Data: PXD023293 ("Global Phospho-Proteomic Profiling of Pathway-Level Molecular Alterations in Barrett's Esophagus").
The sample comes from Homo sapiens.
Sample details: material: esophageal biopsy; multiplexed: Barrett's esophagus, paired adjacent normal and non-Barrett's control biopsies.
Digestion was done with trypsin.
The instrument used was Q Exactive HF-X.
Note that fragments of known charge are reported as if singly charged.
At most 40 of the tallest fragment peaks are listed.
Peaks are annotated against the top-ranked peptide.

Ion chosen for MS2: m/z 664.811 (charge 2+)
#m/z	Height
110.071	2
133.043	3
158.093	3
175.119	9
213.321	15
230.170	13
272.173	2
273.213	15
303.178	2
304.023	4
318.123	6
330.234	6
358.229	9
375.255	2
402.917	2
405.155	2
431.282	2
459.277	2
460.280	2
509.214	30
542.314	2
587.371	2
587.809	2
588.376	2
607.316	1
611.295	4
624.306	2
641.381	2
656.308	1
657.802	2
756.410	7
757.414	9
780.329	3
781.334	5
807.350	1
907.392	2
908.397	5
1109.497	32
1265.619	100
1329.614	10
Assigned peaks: 175.119 is y(1) +R, 509.214 is y(4) +SSC(cam), 358.229 is b(1) +(tmt)-Q, 459.277 is b(2) +T, 158.093 is y(1)-NH3, 318.123 is y(2)-NH3, 405.155 is y(3)-NH3, 907.392 is y(8)-CH4SO, 542.314 is b(3)-CH4SO, 641.381 is b(4)-CH4SO, 756.410 is b(5)-CH4SO, 330.234 is a(1), 431.282 is a(2), 656.308 is parent-NH3^2, 133.043 is C(cam) immonium, 230.170 is cleaved tag
Peptide: (tmt)-QTM(ox)VDSSC(cam)R
P(correct): 0.99
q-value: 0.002
Protein match: von Willebrand factor (VWF, P04275)
Taxon: Homo sapiens
Neutral mass: 1327.607 Da
Order taken from the database: M3-D5, S6-C8